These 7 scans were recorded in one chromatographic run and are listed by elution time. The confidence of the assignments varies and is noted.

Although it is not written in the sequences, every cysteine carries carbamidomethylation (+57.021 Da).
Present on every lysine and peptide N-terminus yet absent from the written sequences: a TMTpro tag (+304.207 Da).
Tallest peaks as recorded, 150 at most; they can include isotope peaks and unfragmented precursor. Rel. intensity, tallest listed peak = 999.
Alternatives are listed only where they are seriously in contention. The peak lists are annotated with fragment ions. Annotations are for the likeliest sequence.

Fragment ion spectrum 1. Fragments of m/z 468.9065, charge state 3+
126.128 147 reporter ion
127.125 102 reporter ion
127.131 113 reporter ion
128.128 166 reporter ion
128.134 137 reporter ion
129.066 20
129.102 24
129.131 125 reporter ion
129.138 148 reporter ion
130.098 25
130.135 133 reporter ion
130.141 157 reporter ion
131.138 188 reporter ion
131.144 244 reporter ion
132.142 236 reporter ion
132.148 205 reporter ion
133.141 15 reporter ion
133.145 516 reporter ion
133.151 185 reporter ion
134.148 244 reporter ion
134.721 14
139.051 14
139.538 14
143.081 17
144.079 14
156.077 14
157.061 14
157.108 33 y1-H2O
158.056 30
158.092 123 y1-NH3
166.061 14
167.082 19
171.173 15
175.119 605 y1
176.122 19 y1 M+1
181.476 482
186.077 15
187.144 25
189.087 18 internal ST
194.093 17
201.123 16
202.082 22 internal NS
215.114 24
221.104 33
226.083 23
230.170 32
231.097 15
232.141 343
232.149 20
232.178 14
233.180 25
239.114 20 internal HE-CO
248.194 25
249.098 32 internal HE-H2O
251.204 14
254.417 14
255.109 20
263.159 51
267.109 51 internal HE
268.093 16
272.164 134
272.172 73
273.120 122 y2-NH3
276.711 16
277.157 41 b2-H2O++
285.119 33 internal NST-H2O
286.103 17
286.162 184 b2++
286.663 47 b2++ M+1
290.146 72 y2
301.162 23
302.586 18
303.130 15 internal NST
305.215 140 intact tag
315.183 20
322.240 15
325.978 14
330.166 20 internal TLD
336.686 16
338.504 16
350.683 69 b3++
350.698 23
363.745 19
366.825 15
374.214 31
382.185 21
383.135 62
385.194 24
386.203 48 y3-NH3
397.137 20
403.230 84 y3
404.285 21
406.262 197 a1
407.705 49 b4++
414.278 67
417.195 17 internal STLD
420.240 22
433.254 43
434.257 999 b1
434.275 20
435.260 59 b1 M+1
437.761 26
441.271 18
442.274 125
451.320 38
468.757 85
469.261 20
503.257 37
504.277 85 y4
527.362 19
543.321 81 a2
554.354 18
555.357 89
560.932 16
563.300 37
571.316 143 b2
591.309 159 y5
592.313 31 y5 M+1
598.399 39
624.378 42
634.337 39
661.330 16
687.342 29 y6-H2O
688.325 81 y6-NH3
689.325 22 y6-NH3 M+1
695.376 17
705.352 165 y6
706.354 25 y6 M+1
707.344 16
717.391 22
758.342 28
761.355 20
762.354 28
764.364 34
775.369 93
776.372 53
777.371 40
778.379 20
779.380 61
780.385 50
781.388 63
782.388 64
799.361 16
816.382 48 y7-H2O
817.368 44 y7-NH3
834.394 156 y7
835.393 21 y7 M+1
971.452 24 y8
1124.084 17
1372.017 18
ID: EHENSTLDR 0.99

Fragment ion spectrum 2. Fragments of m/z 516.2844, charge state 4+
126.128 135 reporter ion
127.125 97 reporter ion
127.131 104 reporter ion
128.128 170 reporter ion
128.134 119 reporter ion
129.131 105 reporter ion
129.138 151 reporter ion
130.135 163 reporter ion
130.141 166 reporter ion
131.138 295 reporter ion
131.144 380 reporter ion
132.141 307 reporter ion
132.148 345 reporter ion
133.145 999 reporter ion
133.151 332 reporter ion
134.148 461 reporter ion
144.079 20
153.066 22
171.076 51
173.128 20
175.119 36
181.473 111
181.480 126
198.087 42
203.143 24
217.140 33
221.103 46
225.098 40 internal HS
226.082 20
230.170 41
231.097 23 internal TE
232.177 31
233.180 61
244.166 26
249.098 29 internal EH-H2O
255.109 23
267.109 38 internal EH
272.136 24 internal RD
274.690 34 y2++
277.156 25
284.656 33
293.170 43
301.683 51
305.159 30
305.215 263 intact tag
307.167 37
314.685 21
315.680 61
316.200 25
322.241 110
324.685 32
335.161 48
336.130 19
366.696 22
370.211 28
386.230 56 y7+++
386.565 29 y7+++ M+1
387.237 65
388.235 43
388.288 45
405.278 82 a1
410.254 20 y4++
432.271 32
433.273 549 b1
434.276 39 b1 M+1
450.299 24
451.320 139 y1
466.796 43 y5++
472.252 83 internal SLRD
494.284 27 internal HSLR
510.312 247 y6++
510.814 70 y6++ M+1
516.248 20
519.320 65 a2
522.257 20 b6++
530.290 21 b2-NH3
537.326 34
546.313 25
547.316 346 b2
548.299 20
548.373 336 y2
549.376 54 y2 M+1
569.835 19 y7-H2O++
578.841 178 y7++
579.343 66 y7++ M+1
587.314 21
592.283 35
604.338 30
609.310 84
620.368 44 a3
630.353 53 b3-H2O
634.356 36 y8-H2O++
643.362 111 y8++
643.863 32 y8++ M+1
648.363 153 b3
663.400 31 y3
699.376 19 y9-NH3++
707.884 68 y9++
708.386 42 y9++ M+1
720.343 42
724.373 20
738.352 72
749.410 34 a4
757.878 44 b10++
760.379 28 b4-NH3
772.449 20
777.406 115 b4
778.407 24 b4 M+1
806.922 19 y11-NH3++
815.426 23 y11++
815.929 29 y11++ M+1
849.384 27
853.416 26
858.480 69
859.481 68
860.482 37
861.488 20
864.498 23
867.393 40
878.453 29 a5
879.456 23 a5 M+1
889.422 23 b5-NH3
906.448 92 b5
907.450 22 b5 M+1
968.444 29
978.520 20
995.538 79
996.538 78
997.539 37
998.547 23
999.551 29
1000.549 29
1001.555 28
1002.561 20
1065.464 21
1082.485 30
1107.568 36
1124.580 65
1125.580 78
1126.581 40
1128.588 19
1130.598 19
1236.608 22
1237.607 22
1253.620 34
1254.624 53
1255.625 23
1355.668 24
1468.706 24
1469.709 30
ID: QNTEEHSLRDPK 0.99

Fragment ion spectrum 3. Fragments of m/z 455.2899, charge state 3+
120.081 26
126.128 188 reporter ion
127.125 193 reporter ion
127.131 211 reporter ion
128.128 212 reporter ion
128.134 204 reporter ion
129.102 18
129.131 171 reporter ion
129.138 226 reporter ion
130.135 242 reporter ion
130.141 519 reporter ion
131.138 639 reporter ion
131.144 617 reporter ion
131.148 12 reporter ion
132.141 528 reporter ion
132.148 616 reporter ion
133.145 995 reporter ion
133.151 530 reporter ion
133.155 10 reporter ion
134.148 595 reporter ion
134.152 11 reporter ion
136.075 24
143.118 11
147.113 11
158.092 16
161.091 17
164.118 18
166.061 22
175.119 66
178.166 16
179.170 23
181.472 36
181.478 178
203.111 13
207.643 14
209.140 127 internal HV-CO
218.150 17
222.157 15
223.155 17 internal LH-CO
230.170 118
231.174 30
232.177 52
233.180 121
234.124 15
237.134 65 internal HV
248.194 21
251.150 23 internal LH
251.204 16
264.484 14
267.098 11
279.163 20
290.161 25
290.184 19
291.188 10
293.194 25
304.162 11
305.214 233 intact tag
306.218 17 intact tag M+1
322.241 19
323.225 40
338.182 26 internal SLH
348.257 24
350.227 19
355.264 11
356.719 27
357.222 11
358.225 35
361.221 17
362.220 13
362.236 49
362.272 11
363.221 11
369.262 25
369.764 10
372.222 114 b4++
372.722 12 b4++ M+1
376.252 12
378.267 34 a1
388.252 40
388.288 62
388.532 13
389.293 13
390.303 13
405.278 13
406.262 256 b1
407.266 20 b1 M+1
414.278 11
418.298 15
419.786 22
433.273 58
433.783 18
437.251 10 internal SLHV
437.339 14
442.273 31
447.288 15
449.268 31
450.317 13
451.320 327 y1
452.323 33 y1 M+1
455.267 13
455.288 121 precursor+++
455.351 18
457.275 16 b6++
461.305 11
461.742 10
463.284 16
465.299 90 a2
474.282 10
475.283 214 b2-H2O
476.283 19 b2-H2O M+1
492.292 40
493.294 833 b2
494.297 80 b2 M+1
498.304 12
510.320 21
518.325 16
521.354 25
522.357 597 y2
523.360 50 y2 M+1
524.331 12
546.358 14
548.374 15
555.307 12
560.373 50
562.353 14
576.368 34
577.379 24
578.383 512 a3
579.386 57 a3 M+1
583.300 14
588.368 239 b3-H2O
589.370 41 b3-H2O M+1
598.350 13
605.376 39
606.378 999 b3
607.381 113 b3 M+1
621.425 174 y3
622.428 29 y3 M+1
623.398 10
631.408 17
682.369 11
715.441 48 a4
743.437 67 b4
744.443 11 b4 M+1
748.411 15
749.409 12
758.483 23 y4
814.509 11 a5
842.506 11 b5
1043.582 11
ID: TSLHVAK 0.99

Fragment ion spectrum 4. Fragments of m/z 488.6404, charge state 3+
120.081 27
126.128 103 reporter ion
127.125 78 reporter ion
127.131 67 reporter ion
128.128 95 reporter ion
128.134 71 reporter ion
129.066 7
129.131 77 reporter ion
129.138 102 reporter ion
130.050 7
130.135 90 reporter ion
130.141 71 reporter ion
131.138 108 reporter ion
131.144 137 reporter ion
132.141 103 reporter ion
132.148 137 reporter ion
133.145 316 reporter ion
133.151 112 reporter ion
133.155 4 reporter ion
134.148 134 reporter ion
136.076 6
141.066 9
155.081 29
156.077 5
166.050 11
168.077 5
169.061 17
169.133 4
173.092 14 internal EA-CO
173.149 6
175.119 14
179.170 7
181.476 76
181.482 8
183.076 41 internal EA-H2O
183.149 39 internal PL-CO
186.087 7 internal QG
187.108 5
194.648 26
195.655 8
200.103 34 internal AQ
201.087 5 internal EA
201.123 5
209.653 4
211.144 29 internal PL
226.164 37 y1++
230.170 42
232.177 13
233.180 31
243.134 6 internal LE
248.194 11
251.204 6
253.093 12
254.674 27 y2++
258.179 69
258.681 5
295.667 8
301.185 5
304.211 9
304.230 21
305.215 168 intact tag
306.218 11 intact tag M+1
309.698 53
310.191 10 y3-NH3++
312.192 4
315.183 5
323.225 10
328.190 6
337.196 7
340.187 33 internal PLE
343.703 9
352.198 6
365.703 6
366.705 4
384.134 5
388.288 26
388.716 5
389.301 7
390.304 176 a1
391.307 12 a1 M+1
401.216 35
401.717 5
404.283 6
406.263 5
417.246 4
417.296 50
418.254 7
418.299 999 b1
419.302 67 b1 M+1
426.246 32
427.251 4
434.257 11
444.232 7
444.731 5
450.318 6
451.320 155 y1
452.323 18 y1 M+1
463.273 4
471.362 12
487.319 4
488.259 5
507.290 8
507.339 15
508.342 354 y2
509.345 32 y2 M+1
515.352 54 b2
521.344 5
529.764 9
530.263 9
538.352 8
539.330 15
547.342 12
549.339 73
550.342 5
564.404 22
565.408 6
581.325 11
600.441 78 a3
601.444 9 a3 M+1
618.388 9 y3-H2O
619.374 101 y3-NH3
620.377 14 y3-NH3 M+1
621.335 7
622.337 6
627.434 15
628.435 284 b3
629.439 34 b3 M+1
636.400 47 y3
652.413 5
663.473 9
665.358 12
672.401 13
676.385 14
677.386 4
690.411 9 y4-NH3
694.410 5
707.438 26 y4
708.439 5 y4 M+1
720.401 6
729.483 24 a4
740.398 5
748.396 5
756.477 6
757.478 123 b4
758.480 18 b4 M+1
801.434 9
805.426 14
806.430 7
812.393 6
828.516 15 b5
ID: LPLEAQGK 0.99

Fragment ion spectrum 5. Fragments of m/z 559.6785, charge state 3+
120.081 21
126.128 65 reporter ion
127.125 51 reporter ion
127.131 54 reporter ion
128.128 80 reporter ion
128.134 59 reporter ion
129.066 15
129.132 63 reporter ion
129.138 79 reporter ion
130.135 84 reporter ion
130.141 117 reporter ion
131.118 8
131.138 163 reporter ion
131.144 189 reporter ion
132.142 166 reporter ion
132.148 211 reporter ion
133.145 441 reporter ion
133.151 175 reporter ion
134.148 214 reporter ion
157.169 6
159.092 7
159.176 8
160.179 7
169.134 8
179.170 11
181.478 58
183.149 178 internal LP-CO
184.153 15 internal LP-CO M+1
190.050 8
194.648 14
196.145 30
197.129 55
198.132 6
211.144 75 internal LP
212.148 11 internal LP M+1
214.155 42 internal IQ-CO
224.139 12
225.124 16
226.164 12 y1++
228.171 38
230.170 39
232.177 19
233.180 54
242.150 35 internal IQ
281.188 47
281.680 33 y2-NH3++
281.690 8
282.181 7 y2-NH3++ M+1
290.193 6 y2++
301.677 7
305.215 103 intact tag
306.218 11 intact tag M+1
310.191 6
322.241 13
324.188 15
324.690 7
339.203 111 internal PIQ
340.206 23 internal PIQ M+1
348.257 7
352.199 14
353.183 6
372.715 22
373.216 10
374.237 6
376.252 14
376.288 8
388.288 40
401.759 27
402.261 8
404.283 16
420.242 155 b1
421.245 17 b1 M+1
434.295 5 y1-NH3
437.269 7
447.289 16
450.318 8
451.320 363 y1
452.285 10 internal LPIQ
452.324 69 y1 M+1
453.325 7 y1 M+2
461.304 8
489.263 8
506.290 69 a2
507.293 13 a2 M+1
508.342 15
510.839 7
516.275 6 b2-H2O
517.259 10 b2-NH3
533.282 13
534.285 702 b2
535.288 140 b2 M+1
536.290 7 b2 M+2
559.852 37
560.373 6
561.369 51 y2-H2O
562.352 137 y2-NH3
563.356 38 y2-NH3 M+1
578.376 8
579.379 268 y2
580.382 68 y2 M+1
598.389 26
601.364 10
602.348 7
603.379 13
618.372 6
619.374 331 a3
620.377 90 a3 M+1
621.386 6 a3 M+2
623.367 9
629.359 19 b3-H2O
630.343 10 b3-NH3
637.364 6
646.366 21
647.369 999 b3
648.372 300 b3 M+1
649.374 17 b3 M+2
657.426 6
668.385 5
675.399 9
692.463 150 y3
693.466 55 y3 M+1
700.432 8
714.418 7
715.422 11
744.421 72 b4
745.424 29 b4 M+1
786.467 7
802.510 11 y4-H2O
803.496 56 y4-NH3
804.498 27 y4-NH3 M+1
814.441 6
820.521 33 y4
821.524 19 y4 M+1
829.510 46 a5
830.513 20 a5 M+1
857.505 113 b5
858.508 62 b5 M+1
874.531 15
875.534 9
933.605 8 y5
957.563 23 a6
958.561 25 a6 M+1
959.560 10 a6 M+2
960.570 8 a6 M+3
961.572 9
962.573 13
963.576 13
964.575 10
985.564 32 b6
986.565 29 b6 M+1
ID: DNLPIQIQK 0.99

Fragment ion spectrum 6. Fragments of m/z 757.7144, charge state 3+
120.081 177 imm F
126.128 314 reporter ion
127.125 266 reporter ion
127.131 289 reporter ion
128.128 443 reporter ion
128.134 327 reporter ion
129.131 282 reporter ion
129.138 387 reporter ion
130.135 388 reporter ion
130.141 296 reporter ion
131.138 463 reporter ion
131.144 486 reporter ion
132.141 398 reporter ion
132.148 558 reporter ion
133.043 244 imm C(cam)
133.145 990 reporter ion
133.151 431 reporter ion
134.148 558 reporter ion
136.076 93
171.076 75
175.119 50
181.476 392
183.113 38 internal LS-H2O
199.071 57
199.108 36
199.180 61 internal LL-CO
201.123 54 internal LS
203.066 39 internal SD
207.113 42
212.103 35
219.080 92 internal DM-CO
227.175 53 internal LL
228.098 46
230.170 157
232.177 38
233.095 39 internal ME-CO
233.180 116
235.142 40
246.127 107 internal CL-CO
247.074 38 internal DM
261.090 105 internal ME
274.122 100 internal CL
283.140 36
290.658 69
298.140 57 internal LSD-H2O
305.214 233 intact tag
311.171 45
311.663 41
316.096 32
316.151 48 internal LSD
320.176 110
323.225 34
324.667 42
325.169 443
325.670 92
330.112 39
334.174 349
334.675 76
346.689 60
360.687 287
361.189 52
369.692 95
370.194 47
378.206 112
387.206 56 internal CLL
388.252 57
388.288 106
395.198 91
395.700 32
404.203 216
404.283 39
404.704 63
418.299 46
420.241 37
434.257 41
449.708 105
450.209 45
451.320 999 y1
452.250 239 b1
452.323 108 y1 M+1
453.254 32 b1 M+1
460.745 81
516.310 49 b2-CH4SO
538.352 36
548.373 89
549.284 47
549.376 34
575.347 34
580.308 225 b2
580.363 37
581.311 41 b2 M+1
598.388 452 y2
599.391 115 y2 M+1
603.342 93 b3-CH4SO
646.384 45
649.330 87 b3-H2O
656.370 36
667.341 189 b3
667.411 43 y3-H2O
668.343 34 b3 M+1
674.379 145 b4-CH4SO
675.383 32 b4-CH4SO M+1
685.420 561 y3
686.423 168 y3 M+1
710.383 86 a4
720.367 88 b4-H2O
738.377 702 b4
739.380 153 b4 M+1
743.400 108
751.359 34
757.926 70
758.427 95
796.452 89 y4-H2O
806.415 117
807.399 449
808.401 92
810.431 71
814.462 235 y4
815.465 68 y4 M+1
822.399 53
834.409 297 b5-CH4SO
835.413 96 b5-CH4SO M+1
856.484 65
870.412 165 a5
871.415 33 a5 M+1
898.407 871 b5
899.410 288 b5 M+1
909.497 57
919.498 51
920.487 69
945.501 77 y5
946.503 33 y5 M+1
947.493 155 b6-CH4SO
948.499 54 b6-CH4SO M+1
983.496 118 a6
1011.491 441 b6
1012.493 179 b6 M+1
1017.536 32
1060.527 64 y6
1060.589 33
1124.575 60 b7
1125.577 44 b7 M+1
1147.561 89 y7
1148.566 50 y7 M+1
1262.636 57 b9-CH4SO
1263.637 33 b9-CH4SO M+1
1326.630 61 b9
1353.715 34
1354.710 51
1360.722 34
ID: M[+15.9949]QSACLLSDMESFK 0.99

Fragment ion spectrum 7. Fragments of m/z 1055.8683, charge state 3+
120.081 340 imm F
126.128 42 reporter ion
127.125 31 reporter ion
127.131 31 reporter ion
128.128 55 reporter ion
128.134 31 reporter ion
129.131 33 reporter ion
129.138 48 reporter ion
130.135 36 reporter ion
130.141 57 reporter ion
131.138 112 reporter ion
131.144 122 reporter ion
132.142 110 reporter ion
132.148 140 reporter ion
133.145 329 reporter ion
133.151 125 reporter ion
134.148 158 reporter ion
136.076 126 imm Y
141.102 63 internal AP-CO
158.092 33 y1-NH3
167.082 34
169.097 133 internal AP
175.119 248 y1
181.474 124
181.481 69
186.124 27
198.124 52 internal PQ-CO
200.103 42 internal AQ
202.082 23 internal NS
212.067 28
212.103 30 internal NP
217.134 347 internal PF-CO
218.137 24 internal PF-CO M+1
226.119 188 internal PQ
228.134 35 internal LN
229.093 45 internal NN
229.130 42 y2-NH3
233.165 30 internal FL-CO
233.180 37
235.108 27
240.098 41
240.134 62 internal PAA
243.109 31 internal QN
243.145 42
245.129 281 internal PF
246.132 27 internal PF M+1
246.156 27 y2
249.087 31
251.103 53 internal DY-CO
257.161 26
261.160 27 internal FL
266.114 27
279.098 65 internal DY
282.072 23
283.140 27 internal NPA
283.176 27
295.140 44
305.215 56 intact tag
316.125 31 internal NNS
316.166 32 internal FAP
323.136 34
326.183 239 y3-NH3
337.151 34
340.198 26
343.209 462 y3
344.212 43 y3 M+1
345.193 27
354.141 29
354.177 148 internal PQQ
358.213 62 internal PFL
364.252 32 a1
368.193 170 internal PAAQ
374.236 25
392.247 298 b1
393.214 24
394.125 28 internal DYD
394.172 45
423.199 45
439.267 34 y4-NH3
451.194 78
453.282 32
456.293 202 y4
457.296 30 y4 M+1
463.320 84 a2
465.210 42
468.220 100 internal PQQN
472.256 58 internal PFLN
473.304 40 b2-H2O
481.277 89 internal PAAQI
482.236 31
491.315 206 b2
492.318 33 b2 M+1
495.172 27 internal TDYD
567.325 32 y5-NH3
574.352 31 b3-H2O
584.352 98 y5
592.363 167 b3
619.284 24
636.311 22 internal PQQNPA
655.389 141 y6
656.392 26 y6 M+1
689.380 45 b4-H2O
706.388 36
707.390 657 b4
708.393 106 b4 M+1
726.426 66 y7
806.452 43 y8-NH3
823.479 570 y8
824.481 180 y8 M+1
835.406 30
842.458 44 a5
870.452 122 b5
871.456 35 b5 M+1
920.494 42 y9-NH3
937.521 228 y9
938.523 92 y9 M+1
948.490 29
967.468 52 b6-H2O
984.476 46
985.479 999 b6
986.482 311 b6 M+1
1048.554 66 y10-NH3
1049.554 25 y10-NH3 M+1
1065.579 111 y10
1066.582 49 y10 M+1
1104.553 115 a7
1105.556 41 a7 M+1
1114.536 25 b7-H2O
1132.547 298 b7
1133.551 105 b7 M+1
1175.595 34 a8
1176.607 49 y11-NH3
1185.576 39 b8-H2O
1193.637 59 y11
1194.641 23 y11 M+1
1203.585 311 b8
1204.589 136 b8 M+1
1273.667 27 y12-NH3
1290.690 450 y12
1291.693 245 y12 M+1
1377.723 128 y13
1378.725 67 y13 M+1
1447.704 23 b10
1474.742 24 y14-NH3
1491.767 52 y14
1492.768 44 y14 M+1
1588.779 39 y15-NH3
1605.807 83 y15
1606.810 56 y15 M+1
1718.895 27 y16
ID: SVTDYDFAPFLNNSPQQNPAAQIPAR 0.50; or SVTDYDFAPFLNNSPQQNPAAQLPAR 0.50
I/L variants: identical fragment masses.

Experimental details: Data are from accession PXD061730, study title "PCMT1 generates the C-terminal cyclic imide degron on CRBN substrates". The study covers Homo sapiens and Mus musculus. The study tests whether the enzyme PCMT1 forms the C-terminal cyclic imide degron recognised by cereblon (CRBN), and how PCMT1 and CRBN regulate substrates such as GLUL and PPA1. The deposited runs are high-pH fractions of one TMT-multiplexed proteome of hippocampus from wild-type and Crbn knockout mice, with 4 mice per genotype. Sample details: run type: fraction series; material: hippocampus; tmt channels: wild type and Crbn knockout mice (4 each); fraction: 14. The protease here was trypsin. The spectra come from Orbitrap Eclipse, and fragmentation was by HCD.